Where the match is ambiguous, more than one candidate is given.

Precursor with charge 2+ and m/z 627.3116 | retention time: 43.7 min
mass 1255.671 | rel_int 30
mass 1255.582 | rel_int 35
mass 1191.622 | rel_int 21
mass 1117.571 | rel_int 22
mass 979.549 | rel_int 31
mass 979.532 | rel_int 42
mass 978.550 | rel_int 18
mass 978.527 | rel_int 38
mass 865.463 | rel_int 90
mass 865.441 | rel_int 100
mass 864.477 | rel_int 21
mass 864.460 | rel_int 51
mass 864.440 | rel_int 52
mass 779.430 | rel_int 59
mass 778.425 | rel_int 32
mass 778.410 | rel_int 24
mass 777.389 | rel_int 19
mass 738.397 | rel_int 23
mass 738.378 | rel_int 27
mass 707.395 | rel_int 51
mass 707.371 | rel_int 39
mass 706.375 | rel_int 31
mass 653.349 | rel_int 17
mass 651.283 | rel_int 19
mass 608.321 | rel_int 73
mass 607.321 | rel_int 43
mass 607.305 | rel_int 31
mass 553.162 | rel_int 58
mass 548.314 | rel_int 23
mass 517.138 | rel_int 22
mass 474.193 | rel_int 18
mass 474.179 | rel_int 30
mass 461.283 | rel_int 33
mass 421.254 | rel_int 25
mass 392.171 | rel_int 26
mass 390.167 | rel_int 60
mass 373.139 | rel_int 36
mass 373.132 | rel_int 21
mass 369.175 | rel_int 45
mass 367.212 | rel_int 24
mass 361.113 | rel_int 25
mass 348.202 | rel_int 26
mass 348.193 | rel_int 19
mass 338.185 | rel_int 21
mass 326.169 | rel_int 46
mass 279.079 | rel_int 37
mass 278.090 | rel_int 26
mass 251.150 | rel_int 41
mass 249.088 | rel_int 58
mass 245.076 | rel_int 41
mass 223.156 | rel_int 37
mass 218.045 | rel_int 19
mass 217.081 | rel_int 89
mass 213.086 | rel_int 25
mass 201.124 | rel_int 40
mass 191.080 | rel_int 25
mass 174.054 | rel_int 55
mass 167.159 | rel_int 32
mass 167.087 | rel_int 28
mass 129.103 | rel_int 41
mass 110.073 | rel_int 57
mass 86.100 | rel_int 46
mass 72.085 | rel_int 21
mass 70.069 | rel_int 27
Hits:
1) M[Oxidation]ELSAVGERVF: 0.90
Modified residues: oxidation on M1
Calculated mass: 1252.6122 Da
Intensity explained: 15%
Bonds covered: 4 of 10
Measured neutral mass: 1252.609 Da
Residues the ladder does not order: M1-L3, S4-A5, G7-E8, R9-F11
Identified fragments:
  213.09 b2-CH4SO
  249.09 a2
  326.17 b3-CH4SO
  390.17 b3
  421.25 y3
  607.32 y5
  706.38 y6
  864.46 y8

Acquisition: The sample analysed here came from Homo sapiens. Protease: none. Which instrument? TripleTOF 5600.